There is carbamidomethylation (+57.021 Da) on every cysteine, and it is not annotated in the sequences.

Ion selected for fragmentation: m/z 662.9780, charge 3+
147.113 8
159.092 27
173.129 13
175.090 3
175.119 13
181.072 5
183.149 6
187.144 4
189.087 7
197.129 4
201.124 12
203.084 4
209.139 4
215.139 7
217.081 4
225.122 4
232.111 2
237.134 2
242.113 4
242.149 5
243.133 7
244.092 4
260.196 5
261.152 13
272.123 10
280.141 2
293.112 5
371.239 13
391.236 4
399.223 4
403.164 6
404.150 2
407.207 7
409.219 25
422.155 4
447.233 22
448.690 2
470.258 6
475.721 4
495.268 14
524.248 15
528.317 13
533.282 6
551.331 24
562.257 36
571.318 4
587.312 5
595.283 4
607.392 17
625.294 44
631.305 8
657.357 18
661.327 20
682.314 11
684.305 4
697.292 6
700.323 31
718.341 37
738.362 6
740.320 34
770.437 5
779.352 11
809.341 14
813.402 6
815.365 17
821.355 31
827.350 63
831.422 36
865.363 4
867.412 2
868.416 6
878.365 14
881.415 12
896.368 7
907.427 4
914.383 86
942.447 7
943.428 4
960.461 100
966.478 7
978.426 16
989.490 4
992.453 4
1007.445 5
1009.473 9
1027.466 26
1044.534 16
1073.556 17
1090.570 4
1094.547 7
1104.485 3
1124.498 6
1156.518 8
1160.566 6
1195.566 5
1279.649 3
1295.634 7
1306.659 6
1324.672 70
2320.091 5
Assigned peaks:
173.13  int(SL-CO)
175.12  y1
189.09  int(TS)
201.12  int(SL)
215.14  int(LE-CO)
217.08  int(ES)
225.12  int(LE-H2O)
243.13  int(LE)
407.21  b8-H2O++
409.22  y3
448.69  y8-H2O++
524.25  y4
625.29  y5
631.31  b6
700.32  b7-H2O
718.34  b7
740.32  y6
809.34  y7-H2O
813.40  b8-H2O
827.35  y7
831.42  b8
896.37  y8-H2O
914.38  y8
942.45  b9-H2O
943.43  b9-NH3
960.46  b9
1009.47  y9-H2O
1027.47  y9
1073.56  b10
1156.52  y10
1160.57  b11
Rank 1: KGESQTSLELSSDTDFSR - very high
Calculated monoisotopic mass: 1985.9178 Da
Precursor neutral mass: 1985.912 Da

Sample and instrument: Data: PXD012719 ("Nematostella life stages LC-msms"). The sample under study is from Nematostella vectensis. Proteins were cut into peptides with trypsin. MS used: Q Exactive. Fragment m/z values are singly charged equivalents where a charge could be assigned, and as recorded otherwise.